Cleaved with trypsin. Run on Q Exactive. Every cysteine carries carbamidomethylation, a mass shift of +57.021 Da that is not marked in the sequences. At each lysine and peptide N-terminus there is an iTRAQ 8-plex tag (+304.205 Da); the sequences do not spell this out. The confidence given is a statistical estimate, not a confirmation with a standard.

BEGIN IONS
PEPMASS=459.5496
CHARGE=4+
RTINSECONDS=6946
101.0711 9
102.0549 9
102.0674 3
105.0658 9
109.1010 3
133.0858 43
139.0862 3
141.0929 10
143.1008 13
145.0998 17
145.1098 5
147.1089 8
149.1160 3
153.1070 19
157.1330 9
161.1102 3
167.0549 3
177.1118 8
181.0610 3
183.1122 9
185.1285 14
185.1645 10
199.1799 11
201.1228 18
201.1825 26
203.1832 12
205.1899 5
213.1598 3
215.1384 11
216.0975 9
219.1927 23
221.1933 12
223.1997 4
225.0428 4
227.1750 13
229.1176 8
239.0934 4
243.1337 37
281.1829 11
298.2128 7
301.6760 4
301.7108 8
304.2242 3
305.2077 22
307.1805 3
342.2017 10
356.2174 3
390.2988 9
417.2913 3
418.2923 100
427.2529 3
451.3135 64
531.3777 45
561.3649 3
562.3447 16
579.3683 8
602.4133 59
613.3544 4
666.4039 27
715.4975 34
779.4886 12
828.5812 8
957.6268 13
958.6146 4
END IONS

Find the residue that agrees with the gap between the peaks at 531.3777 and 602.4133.
A residue mass of 71.0371, that of alanine (A), matches the observed gap of 71.0356.

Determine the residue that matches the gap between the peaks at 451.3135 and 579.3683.
Between the peaks lies a gap of 128.0548, matching glutamine (Q), for which the residue mass is 128.0586.

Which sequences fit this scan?
LIALLEVLSQK - 99%

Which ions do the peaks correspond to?
b1 418.2923
y1 451.3135
b3 602.4133
b2 531.3777
LE internal 243.1337
b4 715.4975
y3 666.4039
LS internal 201.1228
y2-NH3 562.3447
IA internal 185.1285
b6 957.6268
LL internal 227.1750
y4 779.4886
LE-CO internal 215.1384
LL-CO internal 199.1799
LEV internal 342.2017
VL-CO internal 185.1645
IA-CO internal 157.1330
a1 390.2988
SQ internal 216.0975
Imm-Q 101.0711
LS-H2O internal 183.1122
Imm-E 102.0549
EV internal 229.1176
y2 579.3683
b5 828.5812
IAL internal 298.2128
VL internal 213.1598
LLE internal 356.2174
ALLE internal 427.2529
y2-H2O 561.3649

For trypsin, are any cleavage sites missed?
Missed sites: 0.

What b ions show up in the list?
b1, b2, b3, b4, b5 and b6.

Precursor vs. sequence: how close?
Computed m/z 459.5511, giving -3.3 ppm error.

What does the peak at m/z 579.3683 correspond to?
At m/z 579.3683: y2, corresponding to the last 2 residues (QK), charge 1+.